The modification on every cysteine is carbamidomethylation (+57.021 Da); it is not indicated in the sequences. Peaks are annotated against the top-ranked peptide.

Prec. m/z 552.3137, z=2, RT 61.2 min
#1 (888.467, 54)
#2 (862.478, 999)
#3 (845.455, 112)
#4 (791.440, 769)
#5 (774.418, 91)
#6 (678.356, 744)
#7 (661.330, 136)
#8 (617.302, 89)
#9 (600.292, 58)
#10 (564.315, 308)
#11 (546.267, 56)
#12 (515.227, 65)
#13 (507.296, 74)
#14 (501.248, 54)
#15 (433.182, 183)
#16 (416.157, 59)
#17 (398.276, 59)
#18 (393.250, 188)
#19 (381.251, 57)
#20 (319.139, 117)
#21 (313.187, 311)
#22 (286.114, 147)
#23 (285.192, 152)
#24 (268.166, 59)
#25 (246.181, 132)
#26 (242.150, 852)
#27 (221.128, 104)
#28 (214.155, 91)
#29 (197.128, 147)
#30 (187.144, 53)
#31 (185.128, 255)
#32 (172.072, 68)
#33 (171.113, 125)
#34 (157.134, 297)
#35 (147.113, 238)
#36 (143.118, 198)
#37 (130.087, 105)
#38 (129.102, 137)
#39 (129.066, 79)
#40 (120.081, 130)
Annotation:
* 120.081 = immonium F
* 129.066 = b2
* 129.102 = y1-H2O
* 130.087 = y1-NH3
* 143.118 = internal-GI-CO
* 147.113 = y1
* 157.134 = internal-IA-CO
* 171.113 = internal-GI
* 172.072 = internal-NG
* 185.128 = internal-IA
* 214.155 = a3
* 242.150 = b3
* 246.181 = y2
* 285.192 = a4
* 286.114 = internal-NGN
* 313.187 = b4
* 319.139 = internal-GNF
* 393.250 = y3
* 433.182 = internal-NGNF
* 507.296 = y4
* 564.315 = y5
* 661.330 = y6-NH3
* 678.356 = y6
* 774.418 = y7-NH3
* 791.440 = y7
* 845.455 = y8-NH3
* 862.478 = y8
Shortlist: {"AGIALNGNFVK": "confident"}
Modifications: none | Formula: C50H82N14O14 | Precursor mass error: -0.6 ppm | Matched intensity: 88% | Protein: Glyceraldehyde-3-phosphate dehydrogenase (LOC101249641, A0A3Q7G9D1) | Residues: 301-311 | Order not fixed by the main ion series: A1-G2

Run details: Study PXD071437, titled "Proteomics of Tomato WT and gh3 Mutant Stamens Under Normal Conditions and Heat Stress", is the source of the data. The sample comes from Solanum lycopersicum. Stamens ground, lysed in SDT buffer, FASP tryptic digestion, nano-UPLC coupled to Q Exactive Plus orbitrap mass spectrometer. Conditions of this sample: strain: Micro-Tom; material: stamens from 10 mm floral buds. Proteolysis: trypsin.